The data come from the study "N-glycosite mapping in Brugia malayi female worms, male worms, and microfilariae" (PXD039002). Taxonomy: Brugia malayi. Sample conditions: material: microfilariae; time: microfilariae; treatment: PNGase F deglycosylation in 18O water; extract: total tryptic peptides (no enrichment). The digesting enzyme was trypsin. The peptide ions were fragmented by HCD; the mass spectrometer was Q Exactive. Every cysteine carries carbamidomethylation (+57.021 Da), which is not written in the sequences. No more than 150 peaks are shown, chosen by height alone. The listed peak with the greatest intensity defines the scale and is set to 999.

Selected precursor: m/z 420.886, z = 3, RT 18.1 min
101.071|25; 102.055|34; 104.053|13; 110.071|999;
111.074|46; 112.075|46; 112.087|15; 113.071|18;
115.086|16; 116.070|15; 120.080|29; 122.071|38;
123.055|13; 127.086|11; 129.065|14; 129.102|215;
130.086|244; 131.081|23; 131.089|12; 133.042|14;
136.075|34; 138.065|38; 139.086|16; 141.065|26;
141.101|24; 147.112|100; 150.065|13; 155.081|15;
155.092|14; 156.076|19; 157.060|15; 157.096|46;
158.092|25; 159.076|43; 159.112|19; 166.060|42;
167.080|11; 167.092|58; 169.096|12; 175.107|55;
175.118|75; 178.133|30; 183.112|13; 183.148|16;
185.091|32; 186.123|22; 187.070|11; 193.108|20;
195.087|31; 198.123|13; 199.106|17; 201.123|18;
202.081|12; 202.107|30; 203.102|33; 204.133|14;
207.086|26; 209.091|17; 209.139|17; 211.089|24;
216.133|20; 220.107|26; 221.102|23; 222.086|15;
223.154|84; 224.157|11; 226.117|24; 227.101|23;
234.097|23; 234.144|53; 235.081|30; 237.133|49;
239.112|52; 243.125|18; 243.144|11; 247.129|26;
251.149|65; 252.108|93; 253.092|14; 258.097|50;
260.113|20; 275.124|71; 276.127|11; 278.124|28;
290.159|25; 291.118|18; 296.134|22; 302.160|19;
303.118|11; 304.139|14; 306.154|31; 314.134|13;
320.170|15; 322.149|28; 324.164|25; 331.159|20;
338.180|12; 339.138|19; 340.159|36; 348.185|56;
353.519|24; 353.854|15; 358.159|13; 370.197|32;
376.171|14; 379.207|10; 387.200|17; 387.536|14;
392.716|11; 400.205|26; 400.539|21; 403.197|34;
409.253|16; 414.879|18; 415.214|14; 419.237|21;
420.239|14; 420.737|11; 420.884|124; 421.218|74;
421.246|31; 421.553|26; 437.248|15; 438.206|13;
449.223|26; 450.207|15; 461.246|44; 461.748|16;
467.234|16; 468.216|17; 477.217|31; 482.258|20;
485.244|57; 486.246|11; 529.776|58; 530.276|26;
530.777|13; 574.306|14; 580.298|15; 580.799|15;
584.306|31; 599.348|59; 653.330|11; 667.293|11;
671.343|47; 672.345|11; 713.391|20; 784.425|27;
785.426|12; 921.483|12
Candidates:
  TTHHISVHNSK (high)
PTMs: none | Molecular formula: C53H85N19O17 | Theoretical neutral mass: 1259.6371 Da
Interpreted peaks:
Imm-H 110.07
y1-NH3+ 130.09
y1-H2O+ 129.10
precursor+++ 420.88
y1+ 147.11
int HN 252.11
int HI-CO 223.15
precursor+++ 13C 421.22
int HH 275.12
int HI 251.15
y9++ 529.78
y4+ 485.24
y3+ 348.19
a2+ 175.11
y2+ 234.14
b4++ 239.11
int VH 237.13
y6+ 671.34
Imm-H 13C 111.07
y8++ 461.25
b3+ 340.16
b2+ 203.10
b2-H2O+ 185.09
y5+ 584.31
b4+ 477.22
int SVH-H2O 306.15
b3-H2O+ 322.15
y7+ 784.43
precursor+++ 13C2 421.55
a4+ 449.22
int HH-CO 247.13
y9++ 13C 530.28
int SVH 324.16
y9+++ 353.52
y2-H2O+ 216.13
y3-NH3+ 331.16
int HNS 339.14
y4++ 243.13
precursor-H2O+++ 414.88
int IS 201.12
int VH-CO 209.14
y4-NH3+ 468.22
y10+++ 387.20
y4-H2O+ 467.23
y8++ 13C 461.75
int HISV 437.25
int HIS-H2O 320.17
y10++ 580.30
y9+++ 13C 353.85
y10++ 13C 580.80
precursor-H2O+++ 13C 415.21
y10+++ 13C 387.54
int THH 376.17
int SVHN 438.21
int THH-H2O 358.16
y9++ 13C2 530.78
int IS-H2O 183.11
y8+ 921.48
y7+ 13C 785.43
int NS 202.08
y1-NH3+ 13C 131.09
int HIS 338.18
int HH 13C 276.13
y4+ 13C 486.25
y6+ 13C 672.35
y7++ 392.72
int HI-CO 13C 224.16
y6-H2O+ 653.33